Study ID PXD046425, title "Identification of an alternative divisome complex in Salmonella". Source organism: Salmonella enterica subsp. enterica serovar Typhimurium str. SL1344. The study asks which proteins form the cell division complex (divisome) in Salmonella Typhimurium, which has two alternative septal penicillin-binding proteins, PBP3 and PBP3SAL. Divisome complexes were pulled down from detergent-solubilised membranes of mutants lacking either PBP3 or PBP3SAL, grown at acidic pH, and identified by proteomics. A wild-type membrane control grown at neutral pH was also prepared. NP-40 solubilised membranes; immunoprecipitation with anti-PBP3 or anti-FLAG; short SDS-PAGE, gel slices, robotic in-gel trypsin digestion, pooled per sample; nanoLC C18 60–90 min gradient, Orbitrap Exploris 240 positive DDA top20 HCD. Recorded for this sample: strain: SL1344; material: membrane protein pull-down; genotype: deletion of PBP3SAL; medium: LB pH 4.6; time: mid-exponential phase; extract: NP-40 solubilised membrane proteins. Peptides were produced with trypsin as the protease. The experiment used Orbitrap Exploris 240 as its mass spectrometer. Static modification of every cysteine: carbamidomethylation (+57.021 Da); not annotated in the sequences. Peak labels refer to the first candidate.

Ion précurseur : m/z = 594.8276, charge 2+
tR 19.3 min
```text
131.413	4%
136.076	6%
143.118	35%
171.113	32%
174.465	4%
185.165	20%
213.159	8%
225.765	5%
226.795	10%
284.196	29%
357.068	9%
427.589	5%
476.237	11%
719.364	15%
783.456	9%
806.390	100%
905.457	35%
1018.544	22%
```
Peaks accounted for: 476.237 [y4]; 719.364 [y7]; 806.390 [y8]; 905.457 [y9]; 1018.544 [y10]; 171.113 [b2]; 284.196 [b3]; 143.118 [a2]; 185.165 [int VL-28]; 213.159 [int VL]
Possible sequences:
- AVLVSSGVEAEK, probability 0.90
Theoretical neutral mass: 1187.6398 Da; Mass error: +0.7 ppm; Explained intensity: 86%; Bonds covered: 5 of 11; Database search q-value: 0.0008; Source protein: DNA-directed RNA polymerase subunit beta (rpoB, P06173); Position in protein: 977-988; Species: Salmonella typhimurium; Neutral mass: 1187.641 Da; Residues whose order the peaks leave open: A1-V2, S6-V8, E9-K12